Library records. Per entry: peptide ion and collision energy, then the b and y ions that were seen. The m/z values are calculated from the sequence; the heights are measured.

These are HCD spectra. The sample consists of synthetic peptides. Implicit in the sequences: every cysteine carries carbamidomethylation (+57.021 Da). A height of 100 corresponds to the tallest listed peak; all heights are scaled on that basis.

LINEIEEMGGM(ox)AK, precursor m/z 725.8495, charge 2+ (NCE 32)
868.354  100 = y8
227.175  74 = b2
341.218  66 = b3
147.113  64 = y1
479.228  53 = y5
470.261  49 = b4
739.311  35 = y7
610.269  31 = y6
218.150  28 = y2
981.438  24 = y9
422.207  13 = y4
365.185  12 = y3
491.223  6 = y9++
1029.492  2 = b9
1110.481  2 = y10
1224.524  2 = y11
841.430  1 = b7

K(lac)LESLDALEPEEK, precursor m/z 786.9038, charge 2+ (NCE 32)
502.251  100 = y4
314.207  35 = b2
443.250  25 = b3
744.377  24 = y6
930.441  24 = y8
1259.600  20 = y11
1130.558  18 = y10
276.155  16 = y2
530.282  16 = b4
147.113  14 = y1
815.415  13 = y7
631.293  11 = y5
405.198  7 = y3
1372.684  5 = y12
1043.526  5 = y9
643.366  1 = b5
415.219  1 = b7++
758.393  1 = b6
829.430  1 = b7
522.266  1 = y9++

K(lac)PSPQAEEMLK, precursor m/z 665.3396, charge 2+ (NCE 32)
945.471  100 = y8
385.208  97 = b3
298.176  97 = b2
1032.503  81 = y9
1129.556  73 = y10
147.113  66 = y1
473.239  63 = y8++
565.282  36 = y10++
939.442  29 = b8
260.197  23 = y2
720.360  22 = y6
649.323  19 = y5
516.755  19 = y9++
520.280  15 = y4
1070.482  13 = b9
470.225  11 = b8++
810.399  9 = b7
848.418  8 = y7
1183.566  5 = b10
681.357  4 = b6
405.703  2 = b7++
592.287  2 = b10++
305.663  1 = b5++

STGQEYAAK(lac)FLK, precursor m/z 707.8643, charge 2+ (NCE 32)
749.456  100 = y6
912.519  99 = y7
189.087  92 = b2
147.113  83 = y1
1041.562  68 = y8
678.419  65 = y5
407.265  59 = y3
260.197  40 = y2
607.381  39 = y4
1226.642  34 = y10
374.167  22 = b4
1169.620  11 = y9
503.210  8 = b5
585.314  4 = y9++
808.347  4 = b8
666.273  3 = b6
664.348  1 = y11++
1008.463  1 = b9
737.310  1 = b7